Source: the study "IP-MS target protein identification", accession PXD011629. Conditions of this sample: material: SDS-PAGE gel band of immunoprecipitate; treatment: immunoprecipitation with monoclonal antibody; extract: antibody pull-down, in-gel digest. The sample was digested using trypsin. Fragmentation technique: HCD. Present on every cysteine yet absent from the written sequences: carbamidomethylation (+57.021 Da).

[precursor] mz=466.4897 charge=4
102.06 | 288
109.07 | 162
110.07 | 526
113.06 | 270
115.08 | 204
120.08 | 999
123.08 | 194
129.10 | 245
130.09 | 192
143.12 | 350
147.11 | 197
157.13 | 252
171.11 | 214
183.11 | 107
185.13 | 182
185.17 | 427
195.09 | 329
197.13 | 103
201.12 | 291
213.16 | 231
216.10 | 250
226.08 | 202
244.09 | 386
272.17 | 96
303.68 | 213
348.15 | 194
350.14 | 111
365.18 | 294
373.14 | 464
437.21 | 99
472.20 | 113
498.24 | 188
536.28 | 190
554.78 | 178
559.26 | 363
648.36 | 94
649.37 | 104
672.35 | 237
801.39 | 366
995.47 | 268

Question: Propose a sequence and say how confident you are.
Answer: NEEVLAVLGHELGHW[Dioxidation]K
Match probability: 90%

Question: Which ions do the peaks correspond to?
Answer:
ion	m/z
y1	147.11
y2	365.18
y4	559.26
y5	672.35
y6	801.39
y8	995.47
y8²⁺	498.24
y9²⁺	554.78
b2	244.09
b3	373.14
b4	472.20
y1-H2O	129.10
y1-NH3	130.09
y2-NH3	348.15
b2-H2O	226.08
a2	216.10
internal AV-CO	143.12
internal LA-CO	157.13
internal AV	171.11
internal LA	185.13
internal VL-CO	185.17
internal GH	195.09
internal VL	213.16
internal LGHE	437.21
immonium E	102.06
immonium H	110.07

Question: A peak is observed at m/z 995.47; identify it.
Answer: The signal at m/z 995.47 is annotated y8: the last 8 residues (GHELGHWK), charge 1+.